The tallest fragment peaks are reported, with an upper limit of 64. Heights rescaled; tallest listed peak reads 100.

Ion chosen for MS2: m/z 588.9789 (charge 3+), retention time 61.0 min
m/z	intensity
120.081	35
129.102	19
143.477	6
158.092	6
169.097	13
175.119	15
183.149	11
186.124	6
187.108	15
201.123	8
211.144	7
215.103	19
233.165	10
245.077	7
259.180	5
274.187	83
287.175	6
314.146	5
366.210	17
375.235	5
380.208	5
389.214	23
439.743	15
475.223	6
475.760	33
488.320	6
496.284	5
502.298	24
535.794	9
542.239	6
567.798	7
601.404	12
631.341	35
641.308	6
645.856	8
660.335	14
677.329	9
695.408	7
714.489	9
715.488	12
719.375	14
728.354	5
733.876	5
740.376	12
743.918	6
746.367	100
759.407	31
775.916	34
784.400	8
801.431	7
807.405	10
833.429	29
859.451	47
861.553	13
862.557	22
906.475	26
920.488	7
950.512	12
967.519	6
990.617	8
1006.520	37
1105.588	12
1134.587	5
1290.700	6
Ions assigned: 175.119 [y(1) +R] | 274.187 [y(2) +V] | 389.214 [y(3) +D] | 502.298 [y(4) +I] | 631.341 [y(5) +E] | 746.367 [y(6) +D] | 859.451 [y(7) +L] | 1006.520 [y(8) +F] | 1105.588 [y(9) +V] | 1290.700 [y(10) +K(+57.02)] | 645.856 [y(10)++] | 719.375 [y(11)++ +M(+15.99)] | 775.916 [y(12)++ +L] | 833.429 [y(13)++ +D] | 215.103 [b(2) +VD] | 475.223 [b(4) +LM(+15.99)] | 660.335 [b(5) +K(+57.02)] | 759.407 [b(6) +V] | 380.208 [b(6)++] | 906.475 [b(7) +F] | 1134.587 [b(9) +LD] | 567.798 [b(9)++] | 158.092 [y(1)-NH3] | 728.354 [y(6)-H2O] | 743.918 [y(12)-CH4SO++] | 801.431 [y(13)-CH4SO++] | 695.408 [b(6)-CH4SO] | 187.108 [a(2)] | 245.077 [DE internal] | 120.081 [immonium F]
Ranking:
* VDLM(+15.99)K(+57.02)VFLDEIDVR, strong
Theoretical neutral mass: 1763.9128 Da
Precursor mass error: +1.2 ppm
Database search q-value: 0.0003
Source protein: Condensin complex subunit capg-1 (capg-1, G5EFJ4)
Location: 126-139
Species: Caenorhabditis elegans
Precursor neutral mass: 1763.915 Da
Stretches of unproven order: none

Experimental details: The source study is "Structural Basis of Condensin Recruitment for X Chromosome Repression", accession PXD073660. Sample organism: Caenorhabditis elegans. Sample details: treatment: BS3 cross-linking; dose: 0.5 mM BS3; extract: in-gel trypsin digest of cross-linked bands. Proteolysis was carried out with trypsin. Data acquired on Orbitrap Ascend.